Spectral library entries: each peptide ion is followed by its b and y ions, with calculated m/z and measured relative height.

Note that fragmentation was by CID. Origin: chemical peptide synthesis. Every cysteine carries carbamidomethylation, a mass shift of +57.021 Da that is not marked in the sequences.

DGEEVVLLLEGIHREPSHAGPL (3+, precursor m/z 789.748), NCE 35
229.15 = 2.83 y2, 286.18 = 1.41 y3,
291.16 = 0.27 y6++, 302.10 = 6.61 b3,
357.21 = 2.71 y4, 404.20 = 0.28 y8++,
431.14 = 7.79 b4, 482.25 = 13.23 y9++,
494.27 = 3.90 y5, 530.21 = 10.72 b5,
550.78 = 6.18 y10++, 581.30 = 2.87 y6,
607.33 = 7.41 y11++, 629.28 = 15.38 b6,
635.84 = 13.93 y12++, 678.36 = 9.17 y7,
700.36 = 21.85 y13++, 702.87 = 4.39 b13++,
742.36 = 15.21 b7, 756.90 = 48.56 y14++,
780.92 = 20.10 b14++, 807.40 = 3.13 y8,
813.44 = 42.65 y15++, 845.44 = 8.21 b15++,
855.45 = 15.54 b8, 869.98 = 71.04 y16++,
919.52 = 100.00 y17++, 937.49 = 4.74 b17++,
963.50 = 4.59 y9, 969.05 = 48.19 y18++,
1006.02 = 10.60 b18++, 1033.57 = 33.52 y19++,
1041.53 = 10.53 b19++, 1070.05 = 18.75 b20++,
1097.57 = 6.11 b10, 1098.09 = 6.11 y20++,
1100.56 = 3.06 y10, 1118.57 = 5.97 b21++,
1126.61 = 4.08 y21++, 1154.59 = 4.14 b11,
1213.64 = 0.74 y11, 1267.68 = 2.83 b12,
1270.67 = 1.05 y12, 1399.71 = 0.13 y13,
1404.74 = 3.20 b13

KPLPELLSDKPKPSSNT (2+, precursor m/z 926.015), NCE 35
321.14 = 24.49 y3, 339.24 = 10.89 b3,
408.17 = 2.54 y4, 436.29 = 0.68 b4,
487.25 = 4.07 y9++, 497.28 = 1.35 b9++,
505.23 = 46.29 y5, 530.77 = 0.21 y10++,
561.33 = 1.13 b10++, 565.33 = 9.08 b5,
587.31 = 1.22 y11++, 633.32 = 8.34 y6,
643.85 = 4.35 y12++, 673.91 = 3.56 b12++,
678.42 = 11.84 b6, 708.37 = 2.72 y13++,
722.43 = 5.35 b13++, 730.37 = 42.09 y7,
756.90 = 31.81 y14++, 765.95 = 10.41 b14++,
791.50 = 20.45 b7, 809.46 = 13.51 b15++,
813.44 = 51.81 y15++, 858.47 = 100.00 y8,
861.97 = 59.91 y16++, 866.49 = 41.48 b16++,
878.53 = 10.01 b8

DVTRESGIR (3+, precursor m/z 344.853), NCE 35
173.12 = 0.41 y3++, 175.12 = 6.45 y1,
215.10 = 6.43 b2, 216.63 = 1.73 y4++,
236.63 = 1.22 b4++, 281.15 = 0.88 y5++,
288.20 = 3.63 y2, 301.15 = 3.69 b5++,
316.15 = 7.23 b3, 345.22 = 0.42 y3,
359.20 = 3.97 y6++, 409.73 = 100.00 y7++,
429.72 = 1.30 b8++, 432.26 = 3.29 y4,
459.26 = 5.29 y8++, 472.25 = 0.93 b4,
561.30 = 0.78 y5, 601.29 = 0.34 b5,
688.33 = 0.04 b6

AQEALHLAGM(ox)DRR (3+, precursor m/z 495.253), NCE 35
166.11 = 7.85 y2++, 175.12 = 0.77 y1,
200.10 = 7.93 b2, 223.63 = 0.18 y3++,
297.14 = 0.27 y4++, 325.66 = 0.28 y5++,
325.67 = 0.28 b6++, 329.15 = 2.76 b3,
331.22 = 3.87 y2, 361.17 = 0.92 y6++,
382.21 = 0.27 b7++, 400.18 = 1.18 b4,
417.72 = 1.72 y7++, 417.73 = 1.72 b8++,
446.24 = 0.46 b9++, 446.25 = 0.46 y3,
486.25 = 8.92 y8++, 513.27 = 0.46 b5,
519.76 = 0.16 b10++, 542.79 = 8.87 y9++,
577.27 = 0.25 b11++, 578.31 = 24.63 y10++,
593.28 = 0.17 y4, 642.83 = 100.00 y11++,
650.30 = 0.88 y5, 650.33 = 0.88 b6,
655.32 = 0.27 b12++, 706.86 = 2.22 y12++,
721.34 = 0.19 y6, 763.41 = 0.53 b7,
834.43 = 0.18 y7, 834.45 = 0.18 b8,
891.47 = 0.15 b9, 1038.50 = 0.01 b10,
1084.57 = 0.01 y9, 1153.53 = 2.32 b11,
1155.61 = 0.33 y10

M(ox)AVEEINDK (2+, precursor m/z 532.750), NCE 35
219.08 = 27.34 b2, 245.14 = 0.77 y4++,
262.14 = 3.63 y2, 318.15 = 41.38 b3,
374.18 = 0.50 y6++, 376.18 = 15.53 y3,
423.71 = 4.97 y7++, 447.19 = 14.77 b4,
459.23 = 1.26 y8++, 489.27 = 15.39 y4,
576.23 = 5.39 b5, 618.31 = 20.91 y5,
689.32 = 7.18 b6, 747.35 = 100.00 y6,
803.36 = 4.15 b7, 846.42 = 54.98 y7,
917.46 = 7.17 y8, 918.39 = 5.76 b8

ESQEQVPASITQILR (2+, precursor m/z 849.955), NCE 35
288.20 = 0.86 y2, 345.14 = 0.67 b3,
401.29 = 1.46 y3, 451.28 = 0.45 y8++,
474.18 = 0.95 b4, 499.80 = 0.17 y9++,
529.35 = 1.48 y4, 549.34 = 0.47 y10++,
602.24 = 2.49 b5, 613.37 = 0.12 y11++,
630.39 = 7.30 y5, 677.89 = 0.11 y12++,
701.31 = 22.49 b6, 741.92 = 1.39 y13++,
743.48 = 2.22 y6, 798.36 = 0.35 b7,
830.51 = 4.77 y7, 869.40 = 1.38 b8,
901.55 = 1.10 y8, 956.43 = 0.79 b9,
998.60 = 100.00 y9, 1069.52 = 2.38 b10,
1097.67 = 10.75 y10, 1170.56 = 0.83 b11,
1225.73 = 3.63 y11, 1298.62 = 1.23 b12,
1354.77 = 1.63 y12, 1411.71 = 1.56 b13,
1482.83 = 0.01 y13, 1524.79 = 2.30 b14,
1569.86 = 0.02 y14

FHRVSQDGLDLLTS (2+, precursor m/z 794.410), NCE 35
285.13 = 1.74 b2, 320.18 = 0.96 y3,
433.27 = 1.43 y4, 441.24 = 3.03 b3,
464.23 = 0.50 b8++, 520.77 = 1.21 b9++,
540.30 = 4.29 b4, 548.29 = 1.60 y5,
578.28 = 16.75 b10++, 627.34 = 3.21 b5,
634.82 = 49.19 b11++, 652.35 = 3.72 y12++,
661.38 = 5.80 y6, 691.36 = 100.00 b12++,
718.40 = 4.71 y7, 720.88 = 10.31 y13++,
741.89 = 44.97 b13++, 755.39 = 7.90 b6,
833.43 = 2.00 y8, 870.42 = 15.23 b7,
927.44 = 1.91 b8, 961.48 = 1.63 y9,
1040.53 = 5.55 b9, 1048.52 = 1.61 y10,
1147.58 = 1.45 y11, 1155.55 = 8.83 b10,
1268.64 = 5.25 b11, 1303.69 = 2.13 y12,
1381.72 = 2.49 b12, 1440.74 = 0.62 y13,
1482.77 = 0.03 b13

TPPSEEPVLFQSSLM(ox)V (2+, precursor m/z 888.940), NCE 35
265.12 = 7.53 y2, 296.16 = 0.80 b3,
378.21 = 6.09 y3, 383.19 = 1.65 b4,
465.24 = 4.80 y4, 512.24 = 11.36 b5,
552.27 = 23.39 y5, 641.28 = 61.43 b6,
680.33 = 82.96 y6, 738.33 = 1.88 b7,
827.40 = 82.81 y7, 837.40 = 72.36 b8,
940.48 = 55.47 y8, 950.48 = 100.00 b9,
1039.55 = 0.57 y9, 1097.55 = 99.95 b10,
1136.60 = 62.30 y10, 1225.61 = 41.72 b11,
1265.64 = 14.31 y11, 1312.64 = 11.58 b12,
1394.69 = 3.16 y12, 1399.67 = 8.94 b13,
1481.72 = 0.49 y13, 1512.76 = 32.93 b14,
1578.77 = 0.32 y14, 1659.79 = 0.23 b15

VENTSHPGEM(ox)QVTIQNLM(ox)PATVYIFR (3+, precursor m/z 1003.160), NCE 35
322.19 = 2.05 y2, 343.16 = 0.72 b3,
349.21 = 1.01 y5++, 435.25 = 1.73 y7++,
435.27 = 1.73 y3, 444.21 = 2.09 b4,
476.21 = 2.43 b9++, 483.77 = 5.28 y8++,
531.24 = 1.28 b5, 598.33 = 15.03 y4,
613.76 = 5.21 b11++, 613.83 = 5.21 y10++,
663.29 = 4.33 b12++, 668.30 = 5.52 b6,
697.40 = 6.20 y5, 713.82 = 7.48 b13++,
734.88 = 7.46 y12++, 765.35 = 1.10 b7,
770.36 = 16.27 b14++, 791.43 = 2.34 y13++,
798.45 = 10.42 y6, 822.37 = 1.78 b8,
834.39 = 7.27 b15++, 841.95 = 13.07 y14++,
869.49 = 13.70 y7, 891.41 = 14.89 b16++,
891.48 = 14.89 y15++, 947.95 = 56.15 b17++,
951.42 = 3.98 b9, 966.54 = 100.00 y8,
1021.47 = 12.08 b18++, 1029.03 = 2.34 y17++,
1098.45 = 3.06 b10, 1113.58 = 40.67 y9,
1170.59 = 4.56 y20++, 1205.57 = 5.29 b22++,
1226.51 = 19.95 b11, 1226.66 = 19.95 y10,
1239.12 = 1.38 y21++, 1282.64 = 3.28 y22++,
1287.10 = 9.36 b23++, 1325.58 = 12.27 b12,
1340.70 = 16.52 y11, 1343.65 = 5.26 b24++,
1390.18 = 2.49 y24++, 1417.18 = 4.28 b25++,
1426.63 = 8.05 b13, 1454.70 = 2.66 y25++,
1468.76 = 9.92 y12, 1682.89 = 2.51 y14,
1781.81 = 2.53 b16, 1781.96 = 2.53 y15